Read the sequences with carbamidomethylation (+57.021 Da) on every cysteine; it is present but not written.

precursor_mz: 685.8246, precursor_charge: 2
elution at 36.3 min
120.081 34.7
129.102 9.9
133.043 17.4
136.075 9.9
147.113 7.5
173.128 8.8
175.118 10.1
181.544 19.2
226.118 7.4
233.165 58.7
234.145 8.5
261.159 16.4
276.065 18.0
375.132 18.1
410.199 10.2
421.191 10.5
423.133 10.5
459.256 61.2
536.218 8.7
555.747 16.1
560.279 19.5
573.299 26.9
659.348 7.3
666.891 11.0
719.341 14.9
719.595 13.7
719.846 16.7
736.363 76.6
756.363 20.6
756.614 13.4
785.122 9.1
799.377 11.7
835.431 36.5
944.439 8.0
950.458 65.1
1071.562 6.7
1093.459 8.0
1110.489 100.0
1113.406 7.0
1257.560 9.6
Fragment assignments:
147.113	y1 +K
234.145	y2 +S
459.256	y4 +PQ
573.299	y5 +N
736.363	y6 +Y
835.431	y7 +V
950.458	y8 +D
1110.489	y9 +C
555.747	y9++
1257.560	y10 +F
261.159	b2 +LF
421.191	b3 +C
536.218	b4 +D
129.102	y1-H2O
719.341	y6-NH3
1093.459	y9-NH3
233.165	a2
226.118	internal PQ
276.065	internal CD
375.132	internal CDV
423.133	internal FCD
120.081	F immonium
133.043	C(cam) immonium
136.075	Y immonium
Shortlist: {"LFCDVYNPQSK": 0.99}
Modified residues: only the fixed ones | Calculated monoisotopic mass: 1369.6336 Da | Bonds covered: 9 of 10 | Protein match: CXXC-type zinc finger protein 1 (CXXC1, Q9P0U4) | Protein positions: 529-539 | Precursor neutral mass: 1369.635 Da | Stretches of unproven order: P8-Q9

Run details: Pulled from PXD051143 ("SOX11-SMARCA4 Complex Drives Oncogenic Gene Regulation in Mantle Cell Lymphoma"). Sample from Homo sapiens. Conditions of this sample: strain: JVM2; material: nuclear protein extract; genotype: BioID2-SOX11 fusion; treatment: doxycycline 0.1 ug/mL and biotin 50 uM; time: 24 h; extract: streptavidin pull-down of biotinylated proteins. Cleavage enzyme: trypsin. Instrument: Orbitrap Fusion Lumos (fragmentation by HCD).